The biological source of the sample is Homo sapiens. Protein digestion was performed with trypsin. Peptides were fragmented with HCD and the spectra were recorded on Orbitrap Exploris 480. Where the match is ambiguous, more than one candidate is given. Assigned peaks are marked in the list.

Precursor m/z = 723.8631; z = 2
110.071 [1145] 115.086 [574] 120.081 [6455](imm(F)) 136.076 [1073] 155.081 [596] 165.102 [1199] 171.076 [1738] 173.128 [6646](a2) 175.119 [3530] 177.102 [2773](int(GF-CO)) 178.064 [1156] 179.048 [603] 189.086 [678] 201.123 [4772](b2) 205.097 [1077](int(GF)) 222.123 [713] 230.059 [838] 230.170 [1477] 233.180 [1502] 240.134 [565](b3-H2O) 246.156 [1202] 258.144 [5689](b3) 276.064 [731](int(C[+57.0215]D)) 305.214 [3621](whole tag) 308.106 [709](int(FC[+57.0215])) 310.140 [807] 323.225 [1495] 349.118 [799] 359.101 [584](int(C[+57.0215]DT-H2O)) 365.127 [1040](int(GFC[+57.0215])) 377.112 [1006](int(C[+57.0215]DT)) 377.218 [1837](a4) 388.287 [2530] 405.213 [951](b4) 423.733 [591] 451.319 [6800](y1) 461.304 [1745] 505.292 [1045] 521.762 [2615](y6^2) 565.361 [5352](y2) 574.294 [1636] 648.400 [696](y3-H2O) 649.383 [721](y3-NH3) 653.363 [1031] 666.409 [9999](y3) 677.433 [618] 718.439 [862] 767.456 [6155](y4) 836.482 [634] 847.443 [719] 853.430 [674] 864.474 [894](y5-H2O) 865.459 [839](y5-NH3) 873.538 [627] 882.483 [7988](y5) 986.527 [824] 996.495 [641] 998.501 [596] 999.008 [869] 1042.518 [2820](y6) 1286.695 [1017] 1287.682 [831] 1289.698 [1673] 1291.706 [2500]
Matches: {"SLGFC[+57.0215]DTTNK[+304.2071]": "almost certain, 99%"}
Chemical formula: C55[13C]7H100N14[15N]2O21S
Calculated mass: 1445.7145 Da
Error: -2.0 ppm
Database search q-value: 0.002
Protein: Complement C1q subcomponent subunit A (C1QA, P02745)
Residues: 186-195
Order not fixed by the main ion series: S1-L2